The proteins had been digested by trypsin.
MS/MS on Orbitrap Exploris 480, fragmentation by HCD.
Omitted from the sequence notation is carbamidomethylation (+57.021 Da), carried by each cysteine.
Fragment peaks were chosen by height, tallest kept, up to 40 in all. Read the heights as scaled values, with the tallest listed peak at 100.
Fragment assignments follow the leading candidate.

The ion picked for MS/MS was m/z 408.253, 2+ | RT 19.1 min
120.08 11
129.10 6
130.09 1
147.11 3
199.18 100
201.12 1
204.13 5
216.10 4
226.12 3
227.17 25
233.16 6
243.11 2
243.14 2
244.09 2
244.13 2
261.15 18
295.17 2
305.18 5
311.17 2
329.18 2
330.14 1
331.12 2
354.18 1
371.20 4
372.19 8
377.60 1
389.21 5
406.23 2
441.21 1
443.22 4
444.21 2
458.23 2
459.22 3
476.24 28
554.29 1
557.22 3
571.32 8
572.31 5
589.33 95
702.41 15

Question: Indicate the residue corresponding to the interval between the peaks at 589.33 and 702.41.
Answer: The two peaks differ by 113.08; this matches leucine or isoleucine (L/I), residue mass 113.08.

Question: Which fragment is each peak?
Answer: y(1) +K 147.11, y(2) +N 261.15, y(3) +Q 389.21, y(4) +S 476.24, y(5) +L 589.33, y(5)^2+ 295.17, y(6) +I 702.41, b(2) +LI 227.17, y(1)-H2O 129.10, y(1)-NH3 130.09, y(2)-H2O 243.14, y(2)-NH3 244.13, y(3)-H2O 371.20, y(3)-NH3 372.19, y(4)-H2O 458.23, y(4)-NH3 459.22, y(5)-H2O 571.32, y(5)-NH3 572.31, a(2) 199.18, internal LS 201.12, internal SQ 216.10, internal QN 243.11, internal LSQ-H2O 311.17, internal LSQ 329.18, internal SQN 330.14, internal LSQN 443.22

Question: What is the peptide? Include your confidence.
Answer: {"LILSQNK": 0.99}